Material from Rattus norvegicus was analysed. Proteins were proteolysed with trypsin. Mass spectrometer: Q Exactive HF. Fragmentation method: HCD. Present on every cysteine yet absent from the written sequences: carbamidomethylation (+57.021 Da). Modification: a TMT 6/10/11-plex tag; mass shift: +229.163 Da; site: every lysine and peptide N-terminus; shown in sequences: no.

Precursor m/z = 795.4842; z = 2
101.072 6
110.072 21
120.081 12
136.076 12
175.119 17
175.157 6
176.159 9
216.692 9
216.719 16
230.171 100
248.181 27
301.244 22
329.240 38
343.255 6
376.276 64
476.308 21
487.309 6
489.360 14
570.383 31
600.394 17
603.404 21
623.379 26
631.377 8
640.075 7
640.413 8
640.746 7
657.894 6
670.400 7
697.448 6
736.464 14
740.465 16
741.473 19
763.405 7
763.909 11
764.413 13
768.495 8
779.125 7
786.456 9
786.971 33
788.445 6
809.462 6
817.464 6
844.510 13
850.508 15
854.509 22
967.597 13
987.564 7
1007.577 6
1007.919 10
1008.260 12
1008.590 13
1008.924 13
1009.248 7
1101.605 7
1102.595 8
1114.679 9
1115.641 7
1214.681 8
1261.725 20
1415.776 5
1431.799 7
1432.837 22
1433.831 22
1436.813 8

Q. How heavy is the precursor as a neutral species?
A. (m/z − 1.00728) × 2 = 1588.954 Da.

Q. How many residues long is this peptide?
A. Residues: 9.

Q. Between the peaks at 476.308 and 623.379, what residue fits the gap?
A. The difference is 147.071, which corresponds to phenylalanine (F), residue mass 147.068.

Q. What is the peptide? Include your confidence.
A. VFFINHNIK
Estimated probability: 99%

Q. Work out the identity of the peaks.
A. 230.17 = whole tag | 376.28 = y1 | 329.24 = b1 | 786.97 = parent-NH3(2+) | 623.38 = b3 | 301.24 = a1 | 854.51 = y5 | 603.40 = y3 | 476.31 = b2 | 110.07 = immonium H | 1261.73 = y8 | 740.47 = y4 | 850.51 = b5 | 489.36 = y2 | 736.46 = b4 | 967.60 = y6 | 120.08 = immonium F | 631.38 = y8(2+) | 1214.68 = b8 | 1101.61 = b7 | 987.56 = b6